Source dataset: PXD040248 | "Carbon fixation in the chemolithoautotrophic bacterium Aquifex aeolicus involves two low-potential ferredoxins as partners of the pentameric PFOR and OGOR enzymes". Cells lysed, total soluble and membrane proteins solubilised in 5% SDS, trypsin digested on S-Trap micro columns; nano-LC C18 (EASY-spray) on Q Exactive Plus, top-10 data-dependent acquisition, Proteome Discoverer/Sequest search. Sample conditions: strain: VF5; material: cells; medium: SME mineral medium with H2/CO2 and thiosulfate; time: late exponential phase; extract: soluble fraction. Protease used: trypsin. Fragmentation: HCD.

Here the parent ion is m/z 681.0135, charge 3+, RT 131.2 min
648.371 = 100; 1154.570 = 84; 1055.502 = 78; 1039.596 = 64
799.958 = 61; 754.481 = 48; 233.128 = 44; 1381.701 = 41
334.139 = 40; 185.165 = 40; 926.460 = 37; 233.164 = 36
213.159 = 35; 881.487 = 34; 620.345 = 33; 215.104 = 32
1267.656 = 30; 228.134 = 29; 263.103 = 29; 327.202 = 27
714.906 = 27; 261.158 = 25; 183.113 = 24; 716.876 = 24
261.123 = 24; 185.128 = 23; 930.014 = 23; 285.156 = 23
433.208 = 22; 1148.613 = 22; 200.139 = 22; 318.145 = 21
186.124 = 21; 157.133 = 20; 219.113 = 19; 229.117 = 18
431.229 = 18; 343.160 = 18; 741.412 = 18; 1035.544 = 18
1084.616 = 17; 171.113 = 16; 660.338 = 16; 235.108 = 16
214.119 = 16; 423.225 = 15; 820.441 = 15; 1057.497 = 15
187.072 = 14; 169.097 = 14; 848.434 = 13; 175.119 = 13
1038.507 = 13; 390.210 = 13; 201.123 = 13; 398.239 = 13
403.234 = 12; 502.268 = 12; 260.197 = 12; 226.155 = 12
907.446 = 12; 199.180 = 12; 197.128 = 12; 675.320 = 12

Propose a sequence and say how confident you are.
GAVDFAVNLVEYDPKFEK, probability 99%

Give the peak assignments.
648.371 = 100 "y5"; 1154.570 = 84 "y9"; 1055.502 = 78 "y8"; 1039.596 = 64 "unknown"
799.958 = 61 "unknown"; 754.481 = 48 "unknown"; 233.128 = 44 "unknown"; 1381.701 = 41 "y11"
334.139 = 40 "int DFA"; 185.165 = 40 "unknown"; 926.460 = 37 "y7"; 233.164 = 36 "unknown"
213.159 = 35 "unknown"; 881.487 = 34 "unknown"; 620.345 = 33 "unknown"; 215.104 = 32 "unknown"
1267.656 = 30 "y10"; 228.134 = 29 "b3"; 263.103 = 29 "unknown"; 327.202 = 27 "int VNL"
714.906 = 27 "unknown"; 261.158 = 25 "unknown"; 183.113 = 24 "unknown"; 716.876 = 24 "unknown"
261.123 = 24 "unknown"; 185.128 = 23 "unknown"; 930.014 = 23 "unknown"; 285.156 = 23 "int AVN"
433.208 = 22 "int AVDF"; 1148.613 = 22 "unknown"; 200.139 = 22 "a3"; 318.145 = 21 "unknown"
186.124 = 21 "unknown"; 157.133 = 20 "unknown"; 219.113 = 19 "unknown"; 229.117 = 18 "unknown"
431.229 = 18 "unknown"; 343.160 = 18 "b4"; 741.412 = 18 "unknown"; 1035.544 = 18 "unknown"
1084.616 = 17 "unknown"; 171.113 = 16 "unknown"; 660.338 = 16 "b7"; 235.108 = 16 "unknown"
214.119 = 16 "unknown"; 423.225 = 15 "y3"; 820.441 = 15 "unknown"; 1057.497 = 15 "unknown"
187.072 = 14 "unknown"; 169.097 = 14 "unknown"; 848.434 = 13 "unknown"; 175.119 = 13 "unknown"
1038.507 = 13 "unknown"; 390.210 = 13 "unknown"; 201.123 = 13 "unknown"; 398.239 = 13 "int AVNL"
403.234 = 12 "unknown"; 502.268 = 12 "int PKFE"; 260.197 = 12 "unknown"; 226.155 = 12 "unknown"
907.446 = 12 "y15++"; 199.180 = 12 "unknown"; 197.128 = 12 "unknown"; 675.320 = 12 "unknown"

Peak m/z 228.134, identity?
m/z 228.134 corresponds to b3, i.e. the first 3 residues (GAV), charge 1+.

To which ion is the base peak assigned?
m/z 648.371 represents y5, namely the last 5 residues (PKFEK), charge 1+.

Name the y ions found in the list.
y3, y5, y7, y8, y9, y10, y11 and y15.